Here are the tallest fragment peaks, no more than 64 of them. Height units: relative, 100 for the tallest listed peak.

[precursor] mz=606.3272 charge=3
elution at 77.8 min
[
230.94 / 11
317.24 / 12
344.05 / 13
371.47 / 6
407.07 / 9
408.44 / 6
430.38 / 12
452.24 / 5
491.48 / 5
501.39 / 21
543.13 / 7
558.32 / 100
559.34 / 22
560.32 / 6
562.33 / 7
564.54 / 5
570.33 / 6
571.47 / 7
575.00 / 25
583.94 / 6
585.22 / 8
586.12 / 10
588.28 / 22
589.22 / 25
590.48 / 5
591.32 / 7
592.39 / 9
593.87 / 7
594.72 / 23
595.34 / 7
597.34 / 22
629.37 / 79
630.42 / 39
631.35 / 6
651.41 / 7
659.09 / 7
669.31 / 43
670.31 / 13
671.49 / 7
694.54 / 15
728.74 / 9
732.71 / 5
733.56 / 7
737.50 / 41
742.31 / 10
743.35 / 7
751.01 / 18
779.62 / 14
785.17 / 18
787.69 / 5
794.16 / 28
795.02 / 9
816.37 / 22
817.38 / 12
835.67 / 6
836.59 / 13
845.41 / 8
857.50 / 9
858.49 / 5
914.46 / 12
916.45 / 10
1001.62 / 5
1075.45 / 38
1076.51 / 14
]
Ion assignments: {"317.24": "y3", "430.38": "y4", "558.32": "y6", "629.37": "y7", "857.50": "y9", "914.46": "y10", "1001.62": "y11", "575.00": "y12++", "737.50": "y15++", "794.16": "y16++", "230.94": "b2", "344.05": "b3", "570.33": "b5", "669.31": "b6", "816.37": "b7", "1075.45": "b10", "594.72": "b11++", "694.54": "b14++", "751.01": "b15++", "779.62": "b16++", "501.39": "y5 or y11++", "559.34": "y6 13C", "670.31": "b6 13C", "817.38": "b7 13C", "1076.51": "b10 13C"}
Likeliest peptide: TEIPEVFSGDIAGAIGLK
Reliability: confident, 99%
Runners-up: none
Formula: C82H133N19O27
Monoisotopic mass: 1815.9618 Da
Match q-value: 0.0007
Precursor neutral mass: 1815.960 Da
Order not shown by the fragments: T1-E2, P4-E5, G13-A14, L17-K18

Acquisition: Proteins were proteolysed with trypsin. The instrument in this experiment was LTQ Orbitrap Velos; ions were fragmented by CID. Expect fragment mass errors of up to 0.5 m/z.